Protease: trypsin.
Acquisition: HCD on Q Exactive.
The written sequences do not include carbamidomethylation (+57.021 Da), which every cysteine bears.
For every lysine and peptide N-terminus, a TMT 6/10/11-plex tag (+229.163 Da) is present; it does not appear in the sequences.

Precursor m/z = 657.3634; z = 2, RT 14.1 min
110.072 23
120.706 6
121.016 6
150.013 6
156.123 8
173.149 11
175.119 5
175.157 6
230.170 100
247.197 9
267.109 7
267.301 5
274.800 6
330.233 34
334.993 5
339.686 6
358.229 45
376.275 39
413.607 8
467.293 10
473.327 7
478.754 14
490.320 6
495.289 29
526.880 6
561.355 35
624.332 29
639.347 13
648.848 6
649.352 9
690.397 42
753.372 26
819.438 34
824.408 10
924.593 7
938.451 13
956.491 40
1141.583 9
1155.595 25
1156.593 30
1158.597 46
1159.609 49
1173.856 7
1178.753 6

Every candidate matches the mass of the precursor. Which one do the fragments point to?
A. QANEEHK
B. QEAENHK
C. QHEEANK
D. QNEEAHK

C, that is, QHEEANK. Matched b and y ions per candidate: 5 for A, 5 for B, 13 for C and 5 for D.

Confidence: 99%
Peak assignments:
110.072	H immonium
230.170	cleaved tag
267.109	internal-HE
330.233	a1
358.229	b1
376.275	y1
467.293	a2
478.754	y6^2+
490.320	y2
495.289	b2
561.355	y3
624.332	b3
648.848	precursor-NH3^2+
649.352	precursor-NH3^2+ isotope
690.397	y4
753.372	b4
819.438	y5
824.408	b5
938.451	b6
956.491	y6